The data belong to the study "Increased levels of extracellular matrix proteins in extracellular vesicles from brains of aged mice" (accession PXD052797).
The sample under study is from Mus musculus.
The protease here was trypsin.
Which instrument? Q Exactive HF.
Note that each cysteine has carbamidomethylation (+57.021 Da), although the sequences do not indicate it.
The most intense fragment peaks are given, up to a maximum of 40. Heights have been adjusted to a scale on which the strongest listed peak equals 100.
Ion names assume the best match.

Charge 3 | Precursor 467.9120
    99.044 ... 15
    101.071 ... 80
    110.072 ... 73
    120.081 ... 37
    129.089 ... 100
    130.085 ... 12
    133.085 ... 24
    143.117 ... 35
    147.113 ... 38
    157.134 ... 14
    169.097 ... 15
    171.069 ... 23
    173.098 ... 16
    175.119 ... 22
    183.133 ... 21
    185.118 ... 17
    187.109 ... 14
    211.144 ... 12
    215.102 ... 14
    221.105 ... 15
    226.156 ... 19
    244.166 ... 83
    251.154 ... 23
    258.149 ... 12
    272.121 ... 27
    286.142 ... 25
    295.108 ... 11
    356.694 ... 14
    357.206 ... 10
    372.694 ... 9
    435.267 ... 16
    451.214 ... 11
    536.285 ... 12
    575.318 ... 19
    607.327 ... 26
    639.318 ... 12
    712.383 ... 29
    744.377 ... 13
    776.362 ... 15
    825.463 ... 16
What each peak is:
y1	147.113
y2	244.166
y5	639.318
y6	776.362
y1-17	130.085
y2-18	226.156
y5-64	575.318
y6-64	712.383
y7-64	825.463
a2	101.071
internal-AVD	286.142
imm(H)	110.072
imm(F)	120.081
First choice: GAVDGILHM(ox)FTPK
How sure: good
Elemental formula: C63H100N16O18S | Explained intensity: 46% | Bonds covered: 4 of 12 | Protein: Sodium-dependent neutral amino acid transporter SLC6A17 (Slc6a17, Q8BJI1) | Location: 276-288 | Protein's organism: Mus musculus | Order taken from the database: G1-L7, M9-T11